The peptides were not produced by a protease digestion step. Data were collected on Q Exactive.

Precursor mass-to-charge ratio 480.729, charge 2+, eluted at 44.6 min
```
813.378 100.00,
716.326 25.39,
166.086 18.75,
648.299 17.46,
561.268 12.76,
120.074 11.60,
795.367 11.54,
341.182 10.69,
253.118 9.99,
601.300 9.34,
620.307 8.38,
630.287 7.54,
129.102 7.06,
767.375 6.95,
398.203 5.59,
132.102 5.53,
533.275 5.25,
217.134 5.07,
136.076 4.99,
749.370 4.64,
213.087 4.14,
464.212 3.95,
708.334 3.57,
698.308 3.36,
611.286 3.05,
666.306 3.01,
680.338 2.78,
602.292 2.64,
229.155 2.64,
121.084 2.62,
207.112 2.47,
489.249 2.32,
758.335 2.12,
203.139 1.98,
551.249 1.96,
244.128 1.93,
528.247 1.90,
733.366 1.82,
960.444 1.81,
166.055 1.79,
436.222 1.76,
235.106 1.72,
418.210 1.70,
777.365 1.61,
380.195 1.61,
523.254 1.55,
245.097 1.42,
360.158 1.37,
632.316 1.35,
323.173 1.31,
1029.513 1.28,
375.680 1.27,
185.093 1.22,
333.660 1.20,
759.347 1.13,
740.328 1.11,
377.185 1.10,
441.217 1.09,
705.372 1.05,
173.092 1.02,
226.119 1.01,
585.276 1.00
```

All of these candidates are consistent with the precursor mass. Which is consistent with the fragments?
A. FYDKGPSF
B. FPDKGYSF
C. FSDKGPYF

Choose B, FPDKGYSF. Series b and y, matched ions: 6 for A, 8 for B and 5 for C.

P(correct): 99%
Peaks accounted for: 166.086 -> y1 +F | 253.118 -> y2 +S | 601.300 -> y5 +KGY | 716.326 -> y6 +D | 813.378 -> y7 +P | 360.158 -> b3 +FPD | 708.334 -> b6 +KGY | 795.367 -> b7 +S | 235.106 -> y2-H2O | 698.308 -> y6-H2O | 528.247 -> b5-NH3 | 777.365 -> b7-H2O | 217.134 -> a2 | 680.338 -> a6 | 767.375 -> a7 | 960.444 -> parent | 185.093 -> internal PD-CO | 213.087 -> internal PD | 244.128 -> internal DK | 341.182 -> internal PDK | 398.203 -> internal PDKG | 436.222 -> internal KGYS | 464.212 -> internal DKGY | 561.268 -> internal PDKGY | 648.299 -> internal PDKGYS | 136.076 -> immonium Y